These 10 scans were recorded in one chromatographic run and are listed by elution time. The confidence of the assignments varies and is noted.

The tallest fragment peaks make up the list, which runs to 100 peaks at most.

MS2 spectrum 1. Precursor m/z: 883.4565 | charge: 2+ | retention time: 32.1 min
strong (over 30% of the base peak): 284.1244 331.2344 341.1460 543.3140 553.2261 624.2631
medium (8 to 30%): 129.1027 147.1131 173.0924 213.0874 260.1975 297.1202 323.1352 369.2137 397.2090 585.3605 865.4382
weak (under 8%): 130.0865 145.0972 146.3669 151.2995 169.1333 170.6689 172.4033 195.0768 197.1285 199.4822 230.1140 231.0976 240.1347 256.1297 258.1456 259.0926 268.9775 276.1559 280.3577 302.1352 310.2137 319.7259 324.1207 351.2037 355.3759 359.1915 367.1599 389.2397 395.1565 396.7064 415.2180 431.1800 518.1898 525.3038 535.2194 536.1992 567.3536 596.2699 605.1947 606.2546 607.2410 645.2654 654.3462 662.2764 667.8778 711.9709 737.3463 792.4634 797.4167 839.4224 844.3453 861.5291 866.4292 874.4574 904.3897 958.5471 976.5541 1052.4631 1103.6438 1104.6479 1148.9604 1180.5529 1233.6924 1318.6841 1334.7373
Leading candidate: TAEETEKDFKPVLEK via the M+2 peak
Probability correct: 0.99
PTMs: none
Bond coverage: 9 of 14
Peak annotations: 147.1131 [y1+ +K]; 276.1559 [y2+ +E]; 389.2397 [y3+ +L]; 585.3605 [y5+ +PV]; 1103.6438 [y9+]; 173.0924 [b2+ +TA]; 302.1352 [b3+ +E]; 431.1800 [b4+ +E]; 904.3897 [b8+]; 129.1027 [y1-H2O+]; 130.0865 [y1-NH3+]; 258.1456 [y2-H2O+]; 567.3536 [y5-H2O+]; 284.1244 [b3-H2O+]; 145.0972 [a2+]; 310.2137 [int PVL]; 359.1915 [int TEK]; 1104.6479 [y9+ M+1]

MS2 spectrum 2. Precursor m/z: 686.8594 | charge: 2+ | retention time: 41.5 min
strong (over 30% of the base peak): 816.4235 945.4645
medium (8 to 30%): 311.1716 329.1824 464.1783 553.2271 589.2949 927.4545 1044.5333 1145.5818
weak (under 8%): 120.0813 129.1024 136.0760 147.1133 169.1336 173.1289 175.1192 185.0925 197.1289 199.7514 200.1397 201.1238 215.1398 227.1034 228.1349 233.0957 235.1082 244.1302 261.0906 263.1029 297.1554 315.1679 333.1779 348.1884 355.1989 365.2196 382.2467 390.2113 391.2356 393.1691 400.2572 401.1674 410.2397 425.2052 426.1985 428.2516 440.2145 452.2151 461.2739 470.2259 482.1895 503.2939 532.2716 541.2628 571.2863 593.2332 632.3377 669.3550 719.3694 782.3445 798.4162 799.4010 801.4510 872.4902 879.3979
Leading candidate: no reliable match

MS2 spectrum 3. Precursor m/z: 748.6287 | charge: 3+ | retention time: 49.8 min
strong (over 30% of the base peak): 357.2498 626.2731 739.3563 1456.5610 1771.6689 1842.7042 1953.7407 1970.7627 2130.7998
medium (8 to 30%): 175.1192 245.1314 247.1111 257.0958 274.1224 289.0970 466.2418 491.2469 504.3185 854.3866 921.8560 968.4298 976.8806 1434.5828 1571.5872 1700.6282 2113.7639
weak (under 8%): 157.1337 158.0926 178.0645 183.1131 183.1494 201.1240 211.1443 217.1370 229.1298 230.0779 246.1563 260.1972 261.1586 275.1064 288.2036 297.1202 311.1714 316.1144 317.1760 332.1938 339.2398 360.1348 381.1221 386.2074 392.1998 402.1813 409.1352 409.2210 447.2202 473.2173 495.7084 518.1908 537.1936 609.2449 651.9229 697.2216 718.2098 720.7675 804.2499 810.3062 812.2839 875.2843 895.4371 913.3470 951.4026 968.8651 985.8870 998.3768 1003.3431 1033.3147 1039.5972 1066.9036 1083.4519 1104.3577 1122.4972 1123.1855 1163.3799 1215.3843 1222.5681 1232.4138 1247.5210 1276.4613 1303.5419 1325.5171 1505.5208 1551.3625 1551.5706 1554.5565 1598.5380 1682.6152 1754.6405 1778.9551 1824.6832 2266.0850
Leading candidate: LC(+57.02)QAAEDMGYDNDIC(+57.02)GYAR with a sodium ion in place of a proton (+21.982 Da) (unlocalised)
Probability correct: 0.90
Peak annotations: 175.1192 [y1+ +R]; 246.1563 [y2+ +A]; 409.2210 [y3+ +Y]; 466.2418 [y4+ +G]; 626.2731 [y5+ +C(+57.02)]; 739.3563 [y6+ +I]; 854.3866 [y7+ +D]; 968.4298 [y8+ +N]; 1083.4519 [y9+ +D]; 1303.5419 [y11+ +GY]; 1434.5828 [y12+ +M]; 1571.5872 [y13+ +D(+21.98)]; 1700.6282 [y14+ +E]; 1771.6689 [y15+ +A]; 1842.7042 [y16+ +A]; 921.8560 [y16++]; 1970.7627 [y17+ +Q]; 985.8870 [y17++]; 2130.7998 [y18+ +C(+57.02)]; 274.1224 [b2+ +LC(+57.02)]; 402.1813 [b3+ +Q]; 473.2173 [b4+ +A]; 810.3062 [b7+ +AED(+21.98)]; 998.3768 [b9+ +MG]; 1276.4613 [b11+ +YD]; 1505.5208 [b13+ +ND]; 158.0926 [y1-NH3+]; 229.1298 [y2-NH3+]; 609.2449 [y5-NH3+]; 951.4026 [y8-NH3+]; 1554.5565 [y13-NH3+]; 1682.6152 [y14-H2O+]; 1754.6405 [y15-NH3+]; 1824.6832 [y16-H2O+]; 913.3470 [y16-NH3++]; 1953.7407 [y17-NH3+]; 976.8806 [y17-H2O++]; 2113.7639 [y18-NH3+]; 230.0779 [int DN]; 289.0970 [int C(+57.02)Q]; 360.1348 [int C(+57.02)QA]; 381.1221 [int C(+57.02)GY]; 409.1352 [int AAED(+21.98)]

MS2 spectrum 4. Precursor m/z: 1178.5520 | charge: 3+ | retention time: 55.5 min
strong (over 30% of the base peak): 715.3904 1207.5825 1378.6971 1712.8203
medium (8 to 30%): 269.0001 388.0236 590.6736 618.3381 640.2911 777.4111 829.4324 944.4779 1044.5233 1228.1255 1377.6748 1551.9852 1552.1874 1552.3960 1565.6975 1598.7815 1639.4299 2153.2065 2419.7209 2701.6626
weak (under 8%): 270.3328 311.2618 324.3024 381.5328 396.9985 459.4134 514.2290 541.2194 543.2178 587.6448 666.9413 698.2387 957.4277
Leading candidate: AC(+57.02)THAVGPYNYQNTEINGYGLYTNNPPAGAFR via the M+3 peak
Probability correct: 0.50
Lower-ranked matches: AC(+57.02)THAVGPYNYQNTEIN(+0.98)GYGLYTNNPPAGAFR via the M+2 peak, probability 0.35
Peak annotations, assuming the first: 618.3381 [y6+]; 715.3904 [y7+ +P]; 829.4324 [y8+ +N]; 1044.5233 [y10+ +TN]; 1207.5825 [y11+ +Y]; 1377.6748 [y13+ +GL]; 541.2194 [b5+]; 640.2911 [b6+ +V]; 957.4277 [b9+ +GPY]

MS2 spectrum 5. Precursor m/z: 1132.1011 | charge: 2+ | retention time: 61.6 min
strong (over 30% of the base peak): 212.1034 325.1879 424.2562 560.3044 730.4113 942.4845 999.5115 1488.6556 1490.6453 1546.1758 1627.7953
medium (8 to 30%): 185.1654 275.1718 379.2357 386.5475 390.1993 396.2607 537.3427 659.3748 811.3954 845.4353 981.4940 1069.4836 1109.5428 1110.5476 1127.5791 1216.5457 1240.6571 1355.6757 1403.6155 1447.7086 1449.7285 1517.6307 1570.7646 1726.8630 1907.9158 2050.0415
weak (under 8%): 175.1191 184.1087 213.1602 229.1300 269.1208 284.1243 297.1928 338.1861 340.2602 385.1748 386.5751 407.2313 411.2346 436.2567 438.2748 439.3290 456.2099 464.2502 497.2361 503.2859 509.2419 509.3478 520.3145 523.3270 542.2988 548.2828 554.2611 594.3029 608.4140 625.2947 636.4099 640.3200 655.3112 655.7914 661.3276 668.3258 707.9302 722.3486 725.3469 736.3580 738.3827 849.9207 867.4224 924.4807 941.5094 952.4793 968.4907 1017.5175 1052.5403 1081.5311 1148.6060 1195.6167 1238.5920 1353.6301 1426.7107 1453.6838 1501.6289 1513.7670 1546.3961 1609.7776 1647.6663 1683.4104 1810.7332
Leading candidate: VLPNLVGGSADLQGPN(+0.98)AVGIDGAK
Probability correct: 0.99
PTMs: deamidation on N16
Bond coverage: 18 of 23
Peak annotations: 275.1718 [y3+ +GAK]; 390.1993 [y4+ +D]; 503.2859 [y5+ +I]; 560.3044 [y6+ +G]; 659.3748 [y7+ +V]; 730.4113 [y8+ +A]; 845.4353 [y9+ +N(+0.98)]; 942.4845 [y10+ +P]; 999.5115 [y11+ +G]; 1127.5791 [y12+ +Q]; 1240.6571 [y13+ +L]; 1355.6757 [y14+ +D]; 1426.7107 [y15+ +A]; 1570.7646 [y17+ +GS]; 1627.7953 [y18+ +G]; 1726.8630 [y19+ +V]; 213.1602 [b2+ +VL]; 424.2562 [b4+ +PN]; 537.3427 [b5+ +L]; 636.4099 [b6+ +V]; 542.2988 [y6-H2O+]; 924.4807 [y10-H2O+]; 981.4940 [y11-H2O+]; 1110.5476 [y12-NH3+]; 1609.7776 [y18-H2O+]; 968.4907 [y21-H2O++]; 1017.5175 [y22-NH3++]; 407.2313 [b4-NH3+]; 520.3145 [b5-NH3+]; 185.1654 [a2+]; 396.2607 [a4+]; 509.3478 [a5+]; 608.4140 [a6+]; 184.1087 [int PN-CO]; 212.1034 [int PN]; 284.1243 [int PN(+0.98)A]; 325.1879 [int LPN]; 438.2748 [int LPNL]

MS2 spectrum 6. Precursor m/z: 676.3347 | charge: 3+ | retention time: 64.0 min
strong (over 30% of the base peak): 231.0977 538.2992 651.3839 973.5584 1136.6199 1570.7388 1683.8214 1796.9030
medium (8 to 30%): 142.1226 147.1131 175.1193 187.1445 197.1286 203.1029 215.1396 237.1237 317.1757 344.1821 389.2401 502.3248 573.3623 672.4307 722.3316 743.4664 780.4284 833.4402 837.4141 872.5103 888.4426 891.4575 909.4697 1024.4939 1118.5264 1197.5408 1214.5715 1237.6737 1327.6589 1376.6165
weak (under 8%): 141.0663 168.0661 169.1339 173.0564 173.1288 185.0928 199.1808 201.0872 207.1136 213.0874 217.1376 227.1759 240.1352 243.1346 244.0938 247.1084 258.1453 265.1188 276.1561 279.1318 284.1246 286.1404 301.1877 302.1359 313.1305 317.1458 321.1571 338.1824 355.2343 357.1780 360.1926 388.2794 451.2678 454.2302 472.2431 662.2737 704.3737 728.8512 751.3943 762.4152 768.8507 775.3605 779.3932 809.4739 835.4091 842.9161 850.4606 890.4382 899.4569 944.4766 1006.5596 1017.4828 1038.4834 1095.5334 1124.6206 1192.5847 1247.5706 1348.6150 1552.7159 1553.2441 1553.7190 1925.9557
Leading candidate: TELINELPADEEISIYR with a sodium ion in place of a proton (+21.982 Da); the site is not settled
Probability correct: 0.90
Peak annotations: 175.1193 [y1+ +R]; 338.1824 [y2+ +Y]; 451.2678 [y3+ +I]; 538.2992 [y4+ +S]; 651.3839 [y5+ +I]; 780.4284 [y6+ +E]; 909.4697 [y7+ +E]; 1024.4939 [y8+ +D]; 1095.5334 [y9+ +A]; 1192.5847 [y10+ +P]; 728.8512 [y12++ +E(+21.98)L]; 1570.7388 [y13+ +N]; 1683.8214 [y14+ +I]; 1796.9030 [y15+ +L]; 1925.9557 [y16+ +E]; 231.0977 [b2+ +TE]; 344.1821 [b3+ +L]; 722.3316 [b6+ +INE(+21.98)]; 1118.5264 [b10+]; 1247.5706 [b11+ +E]; 1376.6165 [b12+ +E]; 321.1571 [y2-NH3+]; 762.4152 [y6-H2O+]; 891.4575 [y7-H2O+]; 1552.7159 [y13-H2O+]; 1553.7190 [y13-NH3+]; 890.4382 [y15-NH3++]; 213.0874 [b2-H2O+]; 203.1029 [a2+]; 199.1808 [int LI-CO]; 215.1396 [int EL-CO]; 227.1759 [int LI]; 243.1346 [int EL]; 284.1246 [int PAD]

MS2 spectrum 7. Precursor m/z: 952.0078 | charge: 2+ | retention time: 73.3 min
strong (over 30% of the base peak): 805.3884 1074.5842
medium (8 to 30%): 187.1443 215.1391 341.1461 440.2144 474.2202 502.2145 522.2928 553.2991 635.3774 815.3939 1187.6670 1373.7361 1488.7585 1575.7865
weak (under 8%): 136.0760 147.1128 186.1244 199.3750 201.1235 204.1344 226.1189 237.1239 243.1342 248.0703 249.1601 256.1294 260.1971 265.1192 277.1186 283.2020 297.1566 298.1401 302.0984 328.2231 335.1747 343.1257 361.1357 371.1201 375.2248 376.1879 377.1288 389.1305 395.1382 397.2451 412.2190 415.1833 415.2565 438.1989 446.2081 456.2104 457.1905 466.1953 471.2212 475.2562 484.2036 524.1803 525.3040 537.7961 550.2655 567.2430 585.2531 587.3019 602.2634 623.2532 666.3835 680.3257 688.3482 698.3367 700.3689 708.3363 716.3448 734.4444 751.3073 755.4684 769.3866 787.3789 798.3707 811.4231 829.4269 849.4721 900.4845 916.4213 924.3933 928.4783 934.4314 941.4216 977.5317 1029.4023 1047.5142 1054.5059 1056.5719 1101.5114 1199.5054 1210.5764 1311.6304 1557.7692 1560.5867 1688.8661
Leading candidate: TLISN(+0.98)GEIPQDVIFDIK
Probability correct: 0.99
PTMs: deamidation on N5
Bond coverage: 15 of 16
Peak annotations: 147.1128 [y1+ +K]; 260.1971 [y2+ +I]; 375.2248 [y3+ +D]; 522.2928 [y4+ +F]; 635.3774 [y5+ +I]; 734.4444 [y6+ +V]; 849.4721 [y7+ +D]; 977.5317 [y8+ +Q]; 1074.5842 [y9+ +P]; 537.7961 [y9++]; 1187.6670 [y10+ +I]; 1373.7361 [y12+ +GE]; 1488.7585 [y13+ +N(+0.98)]; 1575.7865 [y14+ +S]; 1688.8661 [y15+ +I]; 215.1391 [b2+ +TL]; 328.2231 [b3+ +I]; 415.2565 [b4+ +S]; 587.3019 [b6+ +N(+0.98)G]; 716.3448 [b7+ +E]; 829.4269 [b8+ +I]; 1056.5719 [y9-H2O+]; 1557.7692 [y14-H2O+]; 397.2451 [b4-H2O+]; 698.3367 [b7-H2O+]; 811.4231 [b8-H2O+]; 187.1443 [a2+]; 688.3482 [a7+]; 201.1235 [int IS]; 226.1189 [int PQ]; 243.1342 [int EI]; 302.0984 [int N(+0.98)GE]; 341.1461 [int PQD]; 376.1879 [int IFD]; 389.1305 [int SN(+0.98)GE]; 415.1833 [int N(+0.98)GEI]; 440.2144 [int PQDV]; 475.2562 [int DVIF]; 553.2991 [int PQDVI]; 700.3689 [int PQDVIF]

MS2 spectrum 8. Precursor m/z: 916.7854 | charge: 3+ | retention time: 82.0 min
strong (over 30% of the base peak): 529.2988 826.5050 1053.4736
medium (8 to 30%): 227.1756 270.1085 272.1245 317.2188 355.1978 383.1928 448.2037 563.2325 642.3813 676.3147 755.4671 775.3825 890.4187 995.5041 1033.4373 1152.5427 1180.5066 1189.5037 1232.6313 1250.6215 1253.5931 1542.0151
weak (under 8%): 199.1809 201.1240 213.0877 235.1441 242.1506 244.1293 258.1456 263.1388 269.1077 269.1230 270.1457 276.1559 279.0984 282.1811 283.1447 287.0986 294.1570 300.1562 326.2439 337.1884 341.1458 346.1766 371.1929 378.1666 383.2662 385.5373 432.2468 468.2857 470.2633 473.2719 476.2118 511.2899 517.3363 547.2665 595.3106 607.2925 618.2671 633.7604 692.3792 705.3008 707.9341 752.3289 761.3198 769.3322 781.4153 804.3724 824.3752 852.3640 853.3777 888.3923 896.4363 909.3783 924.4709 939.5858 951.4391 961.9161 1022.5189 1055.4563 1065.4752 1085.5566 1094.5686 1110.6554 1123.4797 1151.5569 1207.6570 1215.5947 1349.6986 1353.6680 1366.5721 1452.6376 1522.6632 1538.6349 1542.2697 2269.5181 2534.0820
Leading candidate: LLVGSQNGTTNFYVTVYDVLDGDEK via the M+1 peak
Probability correct: 0.98
PTMs: none
Bond coverage: 14 of 24
Peak annotations: 276.1559 [y2+ +EK]; 448.2037 [y4+ +GD]; 563.2325 [y5+ +D]; 676.3147 [y6+ +L]; 775.3825 [y7+ +V]; 890.4187 [y8+ +D]; 1053.4736 [y9+ +Y]; 1152.5427 [y10+ +V]; 1253.5931 [y11+ +T]; 227.1756 [b2+ +LL]; 326.2439 [b3+ +V]; 383.2662 [b4+ +G]; 1085.5566 [b11+]; 1232.6313 [b12+ +F]; 258.1456 [y2-H2O+]; 1215.5947 [b12-NH3+]; 199.1809 [a2+]; 244.1293 [int VGS]; 378.1666 [int VYD]

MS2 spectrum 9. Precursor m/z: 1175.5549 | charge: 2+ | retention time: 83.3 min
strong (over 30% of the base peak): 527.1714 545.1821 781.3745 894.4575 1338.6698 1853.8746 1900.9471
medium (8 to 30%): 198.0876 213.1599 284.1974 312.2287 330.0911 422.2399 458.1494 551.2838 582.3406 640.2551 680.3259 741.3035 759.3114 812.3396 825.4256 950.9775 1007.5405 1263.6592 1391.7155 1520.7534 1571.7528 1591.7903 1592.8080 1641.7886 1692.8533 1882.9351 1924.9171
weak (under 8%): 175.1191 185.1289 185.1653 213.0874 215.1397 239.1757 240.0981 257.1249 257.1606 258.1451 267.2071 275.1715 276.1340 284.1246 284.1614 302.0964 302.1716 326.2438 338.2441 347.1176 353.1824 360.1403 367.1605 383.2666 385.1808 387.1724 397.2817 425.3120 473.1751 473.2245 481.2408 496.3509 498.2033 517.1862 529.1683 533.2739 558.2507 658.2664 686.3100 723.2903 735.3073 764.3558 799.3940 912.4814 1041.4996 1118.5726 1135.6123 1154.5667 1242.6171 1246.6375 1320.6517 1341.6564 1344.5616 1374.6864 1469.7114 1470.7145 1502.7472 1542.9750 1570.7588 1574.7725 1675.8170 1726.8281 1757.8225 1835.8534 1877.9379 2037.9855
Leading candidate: C(+39.99)WQSLTAEQQQILTEEFQK
Probability correct: 0.75
Peak annotations: 275.1715 [y2+ +QK]; 422.2399 [y3+ +F]; 551.2838 [y4+ +E]; 680.3259 [y5+ +E]; 781.3745 [y6+ +T]; 894.4575 [y7+ +L]; 1007.5405 [y8+ +I]; 1263.6592 [y10+ +QQ]; 1391.7155 [y11+ +Q]; 1520.7534 [y12+ +E]; 1591.7903 [y13+ +A]; 1692.8533 [y14+ +T]; 330.0911 [b2+ +C(+39.99)W]; 458.1494 [b3+ +Q]; 545.1821 [b4+ +S]; 658.2664 [b5+ +L]; 759.3114 [b6+ +T]; 257.1606 [y2-H2O+]; 258.1451 [y2-NH3+]; 533.2739 [y4-H2O+]; 1118.5726 [y9-NH3+]; 1246.6375 [y10-NH3+]; 1374.6864 [y11-NH3+]; 1502.7472 [y12-H2O+]; 1574.7725 [y13-NH3+]; 1675.8170 [y14-NH3+]; 527.1714 [b4-H2O+]; 640.2551 [b5-H2O+]; 741.3035 [b6-H2O+]; 812.3396 [b7-H2O+]; 302.0964 [a2+]; 517.1862 [a4+]; 215.1397 [int LT]; 257.1249 [int QQ]; 276.1340 [int FQ]; 284.1614 [int SLT-H2O]; 302.1716 [int SLT]; 360.1403 [int TEE]; 385.1808 [int QQQ]; 473.2245 [int LTEE]

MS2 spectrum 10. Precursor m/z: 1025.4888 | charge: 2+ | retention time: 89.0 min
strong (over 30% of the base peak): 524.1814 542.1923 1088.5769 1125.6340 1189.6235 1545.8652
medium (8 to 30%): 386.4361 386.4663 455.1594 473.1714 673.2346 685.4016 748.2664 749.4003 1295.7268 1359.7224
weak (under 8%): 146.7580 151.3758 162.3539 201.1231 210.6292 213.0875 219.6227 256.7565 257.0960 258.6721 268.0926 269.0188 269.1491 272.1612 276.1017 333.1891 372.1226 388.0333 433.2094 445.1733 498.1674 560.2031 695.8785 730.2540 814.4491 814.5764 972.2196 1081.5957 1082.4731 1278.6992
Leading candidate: C(+39.99)IDTSMGLTPLEGLVM(+15.99)GTR
Probability correct: 0.75
Peak annotations: 333.1891 [y3+ +GTR]; 749.4003 [y7+]; 1088.5769 [y10+ +PLE]; 1189.6235 [y11+ +T]; 1359.7224 [y13+ +GL]; 257.0960 [b2+ +C(+39.99)I]; 372.1226 [b3+ +D]; 473.1714 [b4+ +T]; 560.2031 [b5+ +S]; 748.2664 [b7+ +MG]; 685.4016 [y7-CH4SO+]; 814.4491 [y8-CH4SO+]; 1125.6340 [y11-CH4SO+]; 1295.7268 [y13-CH4SO+]; 455.1594 [b4-H2O+]; 542.1923 [b5-H2O+]; 673.2346 [b6-H2O+]; 730.2540 [b7-H2O+]; 445.1733 [a4+]; 272.1612 [int GLT]; 276.1017 [int SMG]

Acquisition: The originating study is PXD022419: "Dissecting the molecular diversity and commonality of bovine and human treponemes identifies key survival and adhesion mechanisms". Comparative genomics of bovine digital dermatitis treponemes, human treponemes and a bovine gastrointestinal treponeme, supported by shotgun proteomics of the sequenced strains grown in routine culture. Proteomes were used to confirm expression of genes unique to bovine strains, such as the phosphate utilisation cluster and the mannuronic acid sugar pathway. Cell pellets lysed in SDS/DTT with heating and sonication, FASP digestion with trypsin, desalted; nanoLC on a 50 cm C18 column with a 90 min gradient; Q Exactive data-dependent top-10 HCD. Protein digestion was performed with trypsin. Data acquired on Q Exactive.